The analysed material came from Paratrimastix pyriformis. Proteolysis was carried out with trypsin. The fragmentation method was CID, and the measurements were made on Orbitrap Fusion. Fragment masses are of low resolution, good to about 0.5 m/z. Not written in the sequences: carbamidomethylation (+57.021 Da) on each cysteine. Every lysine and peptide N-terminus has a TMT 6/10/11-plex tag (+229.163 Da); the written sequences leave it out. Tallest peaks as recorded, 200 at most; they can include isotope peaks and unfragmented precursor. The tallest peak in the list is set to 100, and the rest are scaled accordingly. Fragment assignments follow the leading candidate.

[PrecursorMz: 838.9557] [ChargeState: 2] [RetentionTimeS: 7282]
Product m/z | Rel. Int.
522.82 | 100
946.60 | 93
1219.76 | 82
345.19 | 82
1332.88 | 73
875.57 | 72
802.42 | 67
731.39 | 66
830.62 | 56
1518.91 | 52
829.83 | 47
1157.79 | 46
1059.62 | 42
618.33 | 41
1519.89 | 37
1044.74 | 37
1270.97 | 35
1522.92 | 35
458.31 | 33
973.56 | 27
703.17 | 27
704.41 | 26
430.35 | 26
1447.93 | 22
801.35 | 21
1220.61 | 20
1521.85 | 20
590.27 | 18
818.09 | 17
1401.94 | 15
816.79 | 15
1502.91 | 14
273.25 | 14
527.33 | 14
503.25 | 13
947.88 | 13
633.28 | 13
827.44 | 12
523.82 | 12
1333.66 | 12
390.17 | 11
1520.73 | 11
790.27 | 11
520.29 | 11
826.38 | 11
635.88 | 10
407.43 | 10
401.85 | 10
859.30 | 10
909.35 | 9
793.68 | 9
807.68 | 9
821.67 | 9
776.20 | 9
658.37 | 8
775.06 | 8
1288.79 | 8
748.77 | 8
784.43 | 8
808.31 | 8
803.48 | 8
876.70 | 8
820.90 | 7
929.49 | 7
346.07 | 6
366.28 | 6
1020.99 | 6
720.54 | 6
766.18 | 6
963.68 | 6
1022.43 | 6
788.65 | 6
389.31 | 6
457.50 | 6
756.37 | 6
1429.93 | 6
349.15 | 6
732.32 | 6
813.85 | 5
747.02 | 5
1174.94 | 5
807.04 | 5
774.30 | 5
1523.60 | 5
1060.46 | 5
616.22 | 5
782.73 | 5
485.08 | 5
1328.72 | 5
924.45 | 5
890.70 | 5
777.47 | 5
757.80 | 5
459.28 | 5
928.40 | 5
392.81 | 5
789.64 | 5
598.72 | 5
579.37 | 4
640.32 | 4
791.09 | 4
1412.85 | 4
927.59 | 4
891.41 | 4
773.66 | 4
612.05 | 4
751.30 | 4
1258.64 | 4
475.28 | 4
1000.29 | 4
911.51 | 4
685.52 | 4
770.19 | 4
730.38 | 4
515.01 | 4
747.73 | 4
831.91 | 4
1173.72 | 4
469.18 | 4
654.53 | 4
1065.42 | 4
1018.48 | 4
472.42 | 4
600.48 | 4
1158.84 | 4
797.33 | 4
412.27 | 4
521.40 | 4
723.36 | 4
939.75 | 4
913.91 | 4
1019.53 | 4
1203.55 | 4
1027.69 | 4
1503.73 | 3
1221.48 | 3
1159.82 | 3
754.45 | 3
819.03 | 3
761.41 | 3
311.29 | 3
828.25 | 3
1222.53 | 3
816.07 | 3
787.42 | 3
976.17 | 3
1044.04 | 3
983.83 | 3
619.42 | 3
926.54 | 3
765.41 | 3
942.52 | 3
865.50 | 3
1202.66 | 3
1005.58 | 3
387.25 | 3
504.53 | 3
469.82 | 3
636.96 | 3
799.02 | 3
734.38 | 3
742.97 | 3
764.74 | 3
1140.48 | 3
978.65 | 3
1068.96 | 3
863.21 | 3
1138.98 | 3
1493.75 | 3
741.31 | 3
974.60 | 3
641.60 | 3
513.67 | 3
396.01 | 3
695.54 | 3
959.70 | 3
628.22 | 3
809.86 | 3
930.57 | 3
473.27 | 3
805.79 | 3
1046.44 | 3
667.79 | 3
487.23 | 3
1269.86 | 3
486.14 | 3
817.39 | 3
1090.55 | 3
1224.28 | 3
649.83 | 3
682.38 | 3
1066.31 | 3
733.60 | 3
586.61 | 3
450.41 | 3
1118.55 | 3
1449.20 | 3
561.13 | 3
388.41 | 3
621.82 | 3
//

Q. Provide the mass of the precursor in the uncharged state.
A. Neutral mass = 2 × (m/z − 1.00728) = 1675.897 Da.

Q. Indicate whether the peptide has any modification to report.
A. None to report.

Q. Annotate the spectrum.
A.
y3: 407.43
y4: 520.29
y5: 633.28
y8: 875.57
y9: 946.60
y10: 1059.62
y11: 1219.76
y12: 1332.88
b1: 345.19
b2: 458.31
b3: 618.33
b4: 731.39
b5: 802.42
b6: 859.30
b7: 973.56
b8: 1044.74
b9: 1157.79
b10: 1270.97
b11: 1401.94
b12: 1502.91
y3-NH3: 390.17
y4-NH3: 503.25
b5-H2O: 784.43
a2: 430.35
a3: 590.27
prec-H2O^2+: 829.83
b2 13C: 459.28
y4 13C: 521.40
b3 13C: 619.42
b4 13C: 732.32
b5 13C: 803.48
y8 13C: 876.70
b7 13C: 974.60
y10 13C: 1060.46
b9 13C: 1158.84
y11 13C: 1220.61
b12 13C: 1503.73

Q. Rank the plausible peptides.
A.
* DICLAGNALLMTR	almost certain

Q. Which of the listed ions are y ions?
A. y3, y4, y5, y8, y9, y10, y11 and y12.

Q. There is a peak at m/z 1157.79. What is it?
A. m/z 1157.79 = b9; the first 9 residues (DICLAGNAL), charge 1+.

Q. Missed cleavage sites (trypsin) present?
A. Missed cleavages: none.

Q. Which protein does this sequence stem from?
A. Cation-chloride cotransporter (PAPYR_11835, A0ABQ8U6Q1), residues 889 to 901.